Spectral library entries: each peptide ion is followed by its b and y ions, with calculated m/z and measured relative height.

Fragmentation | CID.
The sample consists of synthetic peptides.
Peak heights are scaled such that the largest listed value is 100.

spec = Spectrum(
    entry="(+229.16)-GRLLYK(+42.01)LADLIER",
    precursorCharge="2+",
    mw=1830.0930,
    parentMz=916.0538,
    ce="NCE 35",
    mass_to_charge=[287.192, 304.162, 417.246, 530.330, 556.377, 558.361, 593.879, 651.393, 669.461, 694.911, 707.935, 716.394, 764.477, 772.962, 829.478, 832.524, 999.583, 1002.630, 1115.714, 1162.647, 1186.751, 1275.731, 1301.778, 1388.815, 1414.862, 1527.946, 1656.989],
    intensity=[2, 2, 2, 2, 2, 3, 7, 95, 3, 2, 22, 4, 5, 1, 22, 11, 7, 6, 5, 8, 7, 8, 100, 15, 6, 5, 33],
    assignment=["b1", "y2", "y3", "y4", "b3", "b7^2", "b8^2", "b9^2", "b4", "y11^2", "b10^2", "y6", "b11^2", "y12^2", "y7", "b5", "y8", "b6", "b7", "y9", "b8", "y10", "b9", "y11", "b10", "b11", "b12"]
)

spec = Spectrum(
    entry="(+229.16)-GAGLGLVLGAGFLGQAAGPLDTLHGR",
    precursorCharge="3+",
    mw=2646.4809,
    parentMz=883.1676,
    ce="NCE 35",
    mass_to_charge=[349.683, 358.229, 369.199, 415.250, 454.751, 482.283, 483.262, 518.780, 528.334, 554.299, 583.331, 585.356, 646.839, 698.440, 703.381, 776.915, 797.508, 805.426, 811.442, 840.944, 869.455, 908.495, 910.592, 925.997, 965.516, 967.614, 1032.073, 1036.553, 1038.651, 1060.584, 1095.672, 1107.591, 1117.126, 1145.637, 1208.681, 1235.649, 1237.192, 1242.741, 1292.671, 1355.825, 1405.755, 1412.846, 1540.905, 1552.823, 1609.844, 1611.942, 1680.882, 1682.979, 1737.903, 1740.001],
    intensity=[3, 2, 8, 5, 7, 8, 10, 10, 17, 15, 22, 14, 23, 45, 21, 9, 100, 26, 21, 45, 15, 48, 47, 10, 82, 17, 5, 62, 26, 6, 29, 32, 7, 7, 26, 13, 14, 21, 38, 17, 9, 6, 3, 1, 13, 7, 1, 6, 2, 1],
    assignment=["y6^2", "b2", "y3", "b3", "y8^2", "y4", "y9^2", "y10^2", "b4", "y11^2", "y5", "b5", "y13^2", "b6", "y14^2", "y15^2", "b7", "y16^2", "y7", "y17^2", "y18^2", "y8", "b8", "y19^2", "y9", "b9", "y21^2", "y10", "b10", "y22^2", "b11", "y11", "y23^2", "y24^2", "b24^2", "y12", "b25^2", "b12", "y13", "b13", "y14", "b14", "b15", "y15", "y16", "b16", "y17", "b17", "y18", "b18"]
)

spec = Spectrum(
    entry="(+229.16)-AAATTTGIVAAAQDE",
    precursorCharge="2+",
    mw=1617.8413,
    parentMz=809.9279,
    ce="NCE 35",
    mass_to_charge=[263.087, 301.207, 372.244, 391.146, 443.282, 462.183, 533.220, 544.329, 604.257, 645.377, 703.326, 746.425, 873.431, 916.530, 974.479, 1015.599, 1075.527, 1086.636, 1157.673, 1176.574, 1228.710, 1247.611, 1318.649],
    intensity=[2, 2, 4, 24, 9, 40, 32, 77, 58, 12, 65, 15, 11, 92, 8, 100, 7, 71, 88, 7, 51, 2, 2],
    assignment=["y2", "b1", "b2", "y3", "b3", "y4", "y5", "b4", "y6", "b5", "y7", "b6", "y9", "b8", "y10", "b9", "y11", "b10", "b11", "y12", "b12", "y13", "y14"]
)

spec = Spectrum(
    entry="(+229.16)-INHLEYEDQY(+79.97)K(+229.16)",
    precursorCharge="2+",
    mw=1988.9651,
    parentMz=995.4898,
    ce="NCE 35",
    mass_to_charge=[343.254, 376.276, 457.297, 594.356, 619.305, 686.341, 707.440, 747.364, 767.345, 807.856, 824.366, 836.483, 862.391, 999.546, 1128.589, 1154.497, 1243.616, 1283.539, 1371.674, 1396.624, 1533.682, 1614.704, 1647.725],
    intensity=[9, 15, 15, 25, 8, 1, 29, 7, 4, 4, 3, 42, 34, 4, 25, 37, 100, 9, 7, 17, 11, 8, 17],
    assignment=["b1", "y1", "b2", "b3", "y2", "b9^2", "b4", "y3", "y9^2", "b10^2", "y10^2", "b5", "y4", "b6", "b7", "y6", "b8", "y7", "b9", "y8", "y9", "b10", "y10"]
)

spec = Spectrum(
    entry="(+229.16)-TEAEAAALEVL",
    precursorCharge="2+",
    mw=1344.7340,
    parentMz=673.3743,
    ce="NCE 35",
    mass_to_charge=[473.297, 544.334, 615.371, 802.414, 873.452, 986.536, 1115.578],
    intensity=[33, 67, 33, 67, 100, 100, 100],
    assignment=["y4", "y5", "y6", "b6", "b7", "b8", "b9"]
)

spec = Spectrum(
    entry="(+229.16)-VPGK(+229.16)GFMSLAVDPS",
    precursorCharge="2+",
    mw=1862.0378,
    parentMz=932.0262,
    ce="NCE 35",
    mass_to_charge=[329.239, 631.870, 688.351, 723.931, 767.910, 773.465, 830.978, 1534.814],
    intensity=[2, 2, 4, 11, 1, 14, 100, 3],
    assignment=["b1", "b8^2", "y7", "b10^2", "y13^2", "b11^2", "b12^2", "y13"]
)

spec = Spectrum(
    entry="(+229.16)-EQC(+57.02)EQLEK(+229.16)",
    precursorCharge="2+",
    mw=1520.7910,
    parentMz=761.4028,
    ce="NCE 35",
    mass_to_charge=[359.213, 373.734, 376.276, 487.271, 505.318, 618.402, 647.302, 746.461, 776.345, 875.504, 904.403, 1017.487, 1035.534, 1146.530, 1163.593],
    intensity=[34, 1, 69, 28, 31, 32, 23, 31, 33, 25, 41, 39, 40, 100, 28],
    assignment=["b1", "y4^2", "y1", "b2", "y2", "y3", "b3", "y4", "b4", "y5", "b5", "b6", "y6", "b7", "y7"]
)

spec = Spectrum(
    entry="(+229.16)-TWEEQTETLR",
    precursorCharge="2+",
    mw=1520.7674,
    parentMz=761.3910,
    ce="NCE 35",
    mass_to_charge=[288.203, 310.174, 331.218, 389.251, 503.246, 517.297, 518.293, 596.286, 619.341, 646.340, 775.382, 876.442, 903.441, 1004.489, 1005.485, 1133.531, 1191.564, 1234.579, 1347.663],
    intensity=[8, 2, 48, 52, 4, 25, 15, 4, 25, 100, 62, 90, 46, 23, 52, 75, 73, 38, 27],
    assignment=["y2", "y5^2", "b1", "y3", "y8^2", "b2", "y4", "y9^2", "y5", "b3", "b4", "y7", "b5", "b6", "y8", "b7", "y9", "b8", "b9"]
)

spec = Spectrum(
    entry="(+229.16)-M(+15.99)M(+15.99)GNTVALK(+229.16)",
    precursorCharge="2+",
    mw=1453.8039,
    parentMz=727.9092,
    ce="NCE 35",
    mass_to_charge=[376.276, 377.206, 489.360, 524.241, 560.397, 581.262, 659.465, 695.305, 760.513, 796.353, 874.556, 895.422, 931.577, 966.459, 1078.613, 1079.543],
    intensity=[46, 20, 25, 4, 38, 2, 16, 100, 9, 4, 4, 17, 11, 17, 11, 32],
    assignment=["y1", "b1", "y2", "b2", "y3", "b3", "y4", "b4", "y5", "b5", "y6", "b6", "y7", "b7", "y8", "b8"]
)

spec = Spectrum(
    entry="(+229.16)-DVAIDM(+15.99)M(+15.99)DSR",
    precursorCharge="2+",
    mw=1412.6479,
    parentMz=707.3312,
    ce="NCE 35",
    mass_to_charge=[262.151, 345.197, 444.266, 515.303, 535.236, 628.387, 671.249, 743.414, 786.276, 890.449, 899.360, 970.397, 1037.484, 1069.465, 1152.511, 1239.543],
    intensity=[63, 17, 9, 13, 4, 15, 47, 100, 5, 3, 3, 6, 2, 8, 47, 1],
    assignment=["y2", "b1", "b2", "b3", "y9^2", "b4", "y5", "b5", "y6", "b6", "y7", "y8", "b7", "y9", "b8", "b9"]
)

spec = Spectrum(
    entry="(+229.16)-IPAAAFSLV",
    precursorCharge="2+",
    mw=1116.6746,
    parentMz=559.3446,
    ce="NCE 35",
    mass_to_charge=[343.254, 465.271, 536.308, 653.418, 775.435, 800.487, 887.519],
    intensity=[100, 33, 67, 67, 100, 67, 67],
    assignment=["b1", "y4", "y5", "b5", "y8", "b6", "b7"]
)

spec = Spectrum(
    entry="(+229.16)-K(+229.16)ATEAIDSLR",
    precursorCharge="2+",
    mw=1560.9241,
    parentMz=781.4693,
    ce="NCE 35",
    mass_to_charge=[288.203, 375.235, 480.300, 490.262, 536.842, 587.428, 594.355, 603.346, 637.871, 658.465, 674.383, 694.414, 759.513, 803.426, 888.555, 904.473, 959.593, 975.511, 1072.677, 1187.704, 1274.736, 1387.820],
    intensity=[1, 66, 4, 4, 5, 15, 27, 4, 20, 6, 22, 18, 23, 2, 25, 5, 4, 13, 6, 100, 4, 13],
    assignment=["y2", "y3", "b5^2", "y4", "b6^2", "b1", "b7^2", "y5", "b8^2", "b2", "y6", "b9^2", "b3", "y7", "b4", "y8", "b5", "y9", "b6", "b7", "b8", "b9"]
)

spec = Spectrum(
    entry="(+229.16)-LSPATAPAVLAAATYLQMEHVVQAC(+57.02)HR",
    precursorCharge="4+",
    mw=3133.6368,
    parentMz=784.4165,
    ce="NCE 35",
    mass_to_charge=[343.254, 430.286, 435.224, 472.209, 503.754, 527.339, 543.246, 557.601, 568.275, 591.284, 598.376, 614.963, 633.795, 638.642, 662.321, 671.304, 697.824, 699.424, 733.038, 754.366, 756.717, 770.373, 812.747, 835.898, 846.430, 867.514, 869.441, 870.109, 886.422, 902.460, 921.941, 931.471, 938.551, 957.459, 987.516, 992.978, 1006.500, 1037.619, 1049.520, 1099.054, 1134.572, 1135.542, 1150.703, 1183.099, 1412.240],
    intensity=[2, 2, 2, 2, 1, 2, 3, 2, 3, 3, 7, 2, 5, 4, 7, 10, 13, 16, 8, 25, 9, 51, 1, 35, 2, 2, 4, 2, 59, 3, 75, 2, 14, 94, 4, 100, 3, 12, 51, 17, 7, 3, 1, 27, 1],
    assignment=["b1", "b2", "y7^2", "y3", "y8^2", "b3", "y4", "y13^3", "y9^2", "y14^3", "b4", "y15^3", "y10^2", "y16^3", "y17^3", "y5", "y11^2", "b5", "y19^3", "y12^2", "y20^3", "y6", "y22^3", "y13^2", "y23^3", "b7", "y7", "y24^3", "y14^2", "y25^3", "y15^2", "y26^3", "b8", "y16^2", "b26^3", "y17^2", "y8", "b9", "y18^2", "y19^2", "y20^2", "y9", "b10", "y21^2", "b25^2"]
)

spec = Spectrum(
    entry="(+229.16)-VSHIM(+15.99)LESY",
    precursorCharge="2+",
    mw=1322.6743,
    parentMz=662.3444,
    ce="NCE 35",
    mass_to_charge=[269.113, 329.239, 333.710, 398.156, 407.228, 416.271, 463.770, 511.240, 528.292, 553.330, 571.807, 666.414, 771.359, 813.449, 926.533, 995.450, 1055.576],
    intensity=[2, 2, 4, 2, 36, 2, 26, 2, 100, 16, 62, 7, 2, 10, 4, 1, 2],
    assignment=["y2", "b1", "b4^2", "y3", "b5^2", "b2", "b6^2", "y4", "b7^2", "b3", "b8^2", "b4", "y6", "b5", "b6", "y8", "b7"]
)